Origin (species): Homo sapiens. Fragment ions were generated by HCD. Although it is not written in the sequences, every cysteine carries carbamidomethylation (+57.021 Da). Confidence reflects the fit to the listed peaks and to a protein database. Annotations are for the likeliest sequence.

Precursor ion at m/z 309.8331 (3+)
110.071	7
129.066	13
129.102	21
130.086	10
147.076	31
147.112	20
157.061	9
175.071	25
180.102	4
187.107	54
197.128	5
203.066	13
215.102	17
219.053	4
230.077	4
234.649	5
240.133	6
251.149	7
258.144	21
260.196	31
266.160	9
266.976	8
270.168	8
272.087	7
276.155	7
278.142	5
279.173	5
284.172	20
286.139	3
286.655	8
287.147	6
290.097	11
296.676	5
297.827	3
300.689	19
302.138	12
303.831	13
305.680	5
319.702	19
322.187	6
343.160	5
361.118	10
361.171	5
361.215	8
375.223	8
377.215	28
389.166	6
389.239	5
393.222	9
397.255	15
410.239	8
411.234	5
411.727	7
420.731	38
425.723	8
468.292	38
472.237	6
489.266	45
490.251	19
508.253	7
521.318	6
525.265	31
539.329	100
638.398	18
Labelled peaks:
y1	147.112
y2	284.172
y3	397.255
y4	468.292
y4++	234.649
y5	539.329
y5++	270.168
y6	638.398
y6++	319.702
y7++	377.215
y8++	420.731
b2	175.071
b3	290.097
b4	389.166
y1-H2O	129.102
y1-NH3	130.086
y2-H2O	266.160
y8-H2O++	411.727
b2-H2O	157.061
b3-H2O	272.087
a2	147.076
a4	361.171
p-H2O+++	303.831
internal DV-CO	187.107
internal SD	203.066
internal DV	215.102
internal LH	251.149
internal DVA	286.139
internal ALH	322.187
internal AALH	393.222
Imm-H	110.071
Suggested sequence: SSDVAALHK, probability 99%
Elemental formula: C39H66N12O14 | Monoisotopic mass: 926.4821 Da | Error: -5.0 ppm | Intensity explained: 63% | Backbone bonds with an ion: 8 of 8 | From protein: Annexin A1 (ANXA1, P04083) | Species: Homo sapiens | Measured neutral mass: 926.477 Da